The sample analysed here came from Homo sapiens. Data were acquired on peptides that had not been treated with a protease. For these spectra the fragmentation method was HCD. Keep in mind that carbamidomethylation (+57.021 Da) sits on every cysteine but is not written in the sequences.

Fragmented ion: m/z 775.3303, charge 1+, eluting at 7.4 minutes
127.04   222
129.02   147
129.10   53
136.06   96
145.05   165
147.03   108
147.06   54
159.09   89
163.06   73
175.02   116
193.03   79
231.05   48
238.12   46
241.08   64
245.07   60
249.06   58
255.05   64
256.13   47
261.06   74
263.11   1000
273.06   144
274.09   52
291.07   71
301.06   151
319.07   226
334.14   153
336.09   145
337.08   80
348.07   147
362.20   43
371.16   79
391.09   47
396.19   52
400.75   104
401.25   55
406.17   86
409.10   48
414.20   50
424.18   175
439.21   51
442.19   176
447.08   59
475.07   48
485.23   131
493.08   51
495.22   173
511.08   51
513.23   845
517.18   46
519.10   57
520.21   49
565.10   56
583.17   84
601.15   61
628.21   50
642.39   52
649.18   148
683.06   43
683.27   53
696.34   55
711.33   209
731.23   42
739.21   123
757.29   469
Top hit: APSADAPM(ox), probability 85%
Monoisotopic mass: 774.3218 Da; Precursor mass error: +1.6 ppm; Cleavages seen: 3 of 7
Matched peaks: 256.13 (b3); 263.11 (y2); 334.14 (y3); 371.16 (internal PSAD); 414.20 (a5); 424.18 (b5-H2O); 442.19 (b5); 485.23 (a6); 495.22 (b6-H2O); 513.23 (b6); 520.21 (y5); 711.33 (prec-CH4SO)